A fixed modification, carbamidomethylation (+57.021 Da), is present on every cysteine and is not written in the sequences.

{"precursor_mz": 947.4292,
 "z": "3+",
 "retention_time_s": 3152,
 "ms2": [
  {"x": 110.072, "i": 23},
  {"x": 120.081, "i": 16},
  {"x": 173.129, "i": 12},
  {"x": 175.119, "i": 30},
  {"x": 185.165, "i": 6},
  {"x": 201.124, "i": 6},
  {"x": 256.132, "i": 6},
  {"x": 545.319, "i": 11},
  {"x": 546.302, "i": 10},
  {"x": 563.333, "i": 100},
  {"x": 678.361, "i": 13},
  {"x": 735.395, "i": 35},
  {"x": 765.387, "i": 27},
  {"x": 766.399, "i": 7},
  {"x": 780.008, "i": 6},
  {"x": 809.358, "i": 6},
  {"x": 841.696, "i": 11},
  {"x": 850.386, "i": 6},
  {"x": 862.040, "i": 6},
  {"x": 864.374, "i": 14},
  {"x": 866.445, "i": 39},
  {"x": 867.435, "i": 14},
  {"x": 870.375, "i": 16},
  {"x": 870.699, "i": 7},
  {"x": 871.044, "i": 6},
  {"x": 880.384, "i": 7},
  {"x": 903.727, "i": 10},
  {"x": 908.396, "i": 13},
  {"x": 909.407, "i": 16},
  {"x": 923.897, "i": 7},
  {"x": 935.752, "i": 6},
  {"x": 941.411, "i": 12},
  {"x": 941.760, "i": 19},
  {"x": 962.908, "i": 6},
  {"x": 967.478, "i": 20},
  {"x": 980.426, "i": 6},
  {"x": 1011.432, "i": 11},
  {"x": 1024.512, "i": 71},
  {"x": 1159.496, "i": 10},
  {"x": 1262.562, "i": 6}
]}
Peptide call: SVCHTATVIANSFMHCGTTSDQFLR (prob. 0.90)
Mods: only the fixed ones | Mass error: -6.4 ppm | Intensity explained: 61% | Bond coverage: 7 of 24 | Measured neutral mass: 2839.266 Da | Residues the ladder does not order: S1-C16, Q22-L24
Peaks accounted for: imm. H = 110.072 | imm. F = 120.081 | int TV-CO = 173.129 | y1 = 175.119 | int TV = 201.124 | y4-H2O = 545.319 | y4-NH3 = 546.302 | y4 = 563.333 | y5 = 678.361 | y6 = 765.387 | y7 = 866.445 | precursor-NH3 3+ = 941.760 | y8 = 967.478 | y9 = 1024.512

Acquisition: The biological source of the sample is Homo sapiens. The method of fragmentation was HCD.